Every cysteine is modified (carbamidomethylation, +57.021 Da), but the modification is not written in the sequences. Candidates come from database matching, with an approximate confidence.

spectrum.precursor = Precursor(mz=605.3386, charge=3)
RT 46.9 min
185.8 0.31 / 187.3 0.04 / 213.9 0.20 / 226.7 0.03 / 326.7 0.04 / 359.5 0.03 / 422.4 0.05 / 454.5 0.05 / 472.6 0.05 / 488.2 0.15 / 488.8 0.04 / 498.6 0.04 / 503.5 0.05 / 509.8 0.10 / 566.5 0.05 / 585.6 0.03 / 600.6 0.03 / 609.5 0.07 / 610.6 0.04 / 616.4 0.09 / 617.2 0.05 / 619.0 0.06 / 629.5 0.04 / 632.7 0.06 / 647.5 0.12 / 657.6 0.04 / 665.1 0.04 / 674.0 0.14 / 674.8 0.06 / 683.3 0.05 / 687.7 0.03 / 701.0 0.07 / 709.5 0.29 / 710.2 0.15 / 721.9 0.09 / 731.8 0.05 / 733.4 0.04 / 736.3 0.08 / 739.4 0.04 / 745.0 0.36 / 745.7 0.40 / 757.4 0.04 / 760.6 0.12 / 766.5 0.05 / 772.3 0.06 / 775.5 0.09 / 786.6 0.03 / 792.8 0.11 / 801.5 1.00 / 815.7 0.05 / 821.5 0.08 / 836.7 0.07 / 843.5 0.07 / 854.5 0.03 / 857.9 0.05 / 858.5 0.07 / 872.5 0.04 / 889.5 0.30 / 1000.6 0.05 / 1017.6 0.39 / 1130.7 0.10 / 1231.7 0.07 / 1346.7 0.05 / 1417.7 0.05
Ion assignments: 503.5 = y4, 760.6 = y6, 889.5 = y7, 1017.6 = y8, 1130.7 = y9, 1231.7 = y10, 616.4 = y10^2+, 1346.7 = y11, 674.0 = y11^2+, 1417.7 = y12, 709.5 = y12^2+, 745.0 = y13^2+, 801.5 = y14^2+, 872.5 = y7-NH3, 1000.6 = y8-NH3, 647.5 = b12-H2O^2+, 792.8 = y14-H2O^2+ or y14-NH3^2+
Matches:
- VIIAADTIKEQEQISR - 99%
Theoretical neutral mass: 1812.9945 Da
Error: -0.3 ppm
Explained intensity: 50%
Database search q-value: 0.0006
Source protein: Titin (TTN, A0ABM5EUM0)
Neutral mass: 1812.994 Da

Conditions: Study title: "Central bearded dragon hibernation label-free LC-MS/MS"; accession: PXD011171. The sample was prepared from Pogona vitticeps. Protease used: trypsin. The data come from Orbitrap Fusion Lumos. Fragment masses are of low resolution, good to about 0.5 m/z.